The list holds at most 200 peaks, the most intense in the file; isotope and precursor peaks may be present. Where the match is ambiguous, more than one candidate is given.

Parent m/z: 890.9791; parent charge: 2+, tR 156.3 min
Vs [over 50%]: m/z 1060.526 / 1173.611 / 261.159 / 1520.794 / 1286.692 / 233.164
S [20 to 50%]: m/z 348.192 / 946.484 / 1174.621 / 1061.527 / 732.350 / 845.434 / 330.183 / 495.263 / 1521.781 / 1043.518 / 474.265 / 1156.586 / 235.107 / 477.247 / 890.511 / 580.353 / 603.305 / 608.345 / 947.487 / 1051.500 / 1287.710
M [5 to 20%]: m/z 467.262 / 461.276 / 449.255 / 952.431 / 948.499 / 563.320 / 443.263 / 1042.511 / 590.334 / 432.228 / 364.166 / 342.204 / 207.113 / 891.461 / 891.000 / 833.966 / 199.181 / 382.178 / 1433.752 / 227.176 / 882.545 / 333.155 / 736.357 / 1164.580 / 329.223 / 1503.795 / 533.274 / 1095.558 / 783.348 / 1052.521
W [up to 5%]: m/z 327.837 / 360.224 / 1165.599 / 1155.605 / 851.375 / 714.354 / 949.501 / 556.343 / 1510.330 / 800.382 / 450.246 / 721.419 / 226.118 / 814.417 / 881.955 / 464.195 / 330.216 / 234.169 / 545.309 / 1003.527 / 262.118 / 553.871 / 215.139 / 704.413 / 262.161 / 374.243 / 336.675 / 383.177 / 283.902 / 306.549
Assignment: IFSFLLNTLQ(+0.98)ENVNK
Estimated confidence: firm
Mods: deamidation on Q10; Molecular formula: C82H129N19O25; Theoretical neutral mass: 1779.9407 Da; Precursor error: +1.7 ppm; Cleavages seen: 12 of 14; Protein match: Exportin-5 (XPO5, Q9HAV4); Position in protein: 189-203; Organism: Homo sapiens; Precursor neutral mass: 1779.944 Da
Peak annotations: 360.224 -> y3+, 474.265 -> y4+, 603.305 -> y5+, 732.350 -> y6+, 845.434 -> y7+, 946.484 -> y8+, 1060.526 -> y9+, 1173.611 -> y10+, 1286.692 -> y11+, 1433.752 -> y12+, 261.159 -> b2+, 348.192 -> b3+, 495.263 -> b4+, 608.345 -> b5+, 721.419 -> b6+, 1520.794 -> b13+, 1042.511 -> y9-H2O+, 1155.605 -> y10-H2O+, 1156.586 -> y10-NH3+, 330.183 -> b3-H2O+, 477.247 -> b4-H2O+, 590.334 -> b5-H2O+, 1503.795 -> b13-NH3+, 233.164 -> a2+, 467.262 -> a4+, 881.955 -> prec-H2O++, 199.181 -> int LL-CO, 207.113 -> int FS-CO, 215.139 -> int TL, 227.176 -> int LL, 235.107 -> int FS, 364.166 -> int FSF-H2O, 374.243 -> int FLL, 382.178 -> int FSF, 461.276 -> int SFLL, 234.169 -> a2+ 13C, 262.161 -> b2+ 13C, 947.487 -> y8+ 13C, 1061.527 -> y9+ 13C, 1174.621 -> y10+ 13C

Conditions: Sample source (organism): Homo sapiens. Sample details: run type: fraction series; material: cell lysate tryptic digest; method: 2D SCX-RP UHPLC-MS/MS, long gradients; fraction: SCX 20 mM salt step. Cleaved with trypsin. Fragmentation by HCD.